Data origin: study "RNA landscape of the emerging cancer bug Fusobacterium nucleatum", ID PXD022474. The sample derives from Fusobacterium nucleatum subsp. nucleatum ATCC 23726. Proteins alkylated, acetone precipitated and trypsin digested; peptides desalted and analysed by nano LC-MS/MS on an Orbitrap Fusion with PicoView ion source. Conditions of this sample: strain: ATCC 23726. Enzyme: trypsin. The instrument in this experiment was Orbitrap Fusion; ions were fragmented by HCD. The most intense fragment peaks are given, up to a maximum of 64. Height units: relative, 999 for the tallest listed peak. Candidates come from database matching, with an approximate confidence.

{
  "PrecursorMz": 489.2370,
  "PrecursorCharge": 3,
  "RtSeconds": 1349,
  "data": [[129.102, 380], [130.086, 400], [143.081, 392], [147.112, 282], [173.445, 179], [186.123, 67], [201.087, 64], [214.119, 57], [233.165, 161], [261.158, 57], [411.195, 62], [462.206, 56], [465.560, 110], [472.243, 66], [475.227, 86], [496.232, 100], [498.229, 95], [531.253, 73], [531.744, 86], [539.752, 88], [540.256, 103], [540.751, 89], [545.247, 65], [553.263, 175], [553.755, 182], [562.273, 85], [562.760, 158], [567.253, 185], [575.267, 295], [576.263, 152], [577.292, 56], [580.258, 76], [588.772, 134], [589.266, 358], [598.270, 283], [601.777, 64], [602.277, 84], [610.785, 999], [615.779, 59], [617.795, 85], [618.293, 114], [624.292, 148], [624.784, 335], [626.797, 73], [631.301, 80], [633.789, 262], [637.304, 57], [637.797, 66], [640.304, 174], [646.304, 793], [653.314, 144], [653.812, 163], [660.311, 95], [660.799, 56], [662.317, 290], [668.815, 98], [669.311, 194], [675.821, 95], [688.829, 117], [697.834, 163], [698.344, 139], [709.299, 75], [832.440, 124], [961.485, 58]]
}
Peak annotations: -
Proposed peptide: unknown
Precursor neutral mass: 1464.689 Da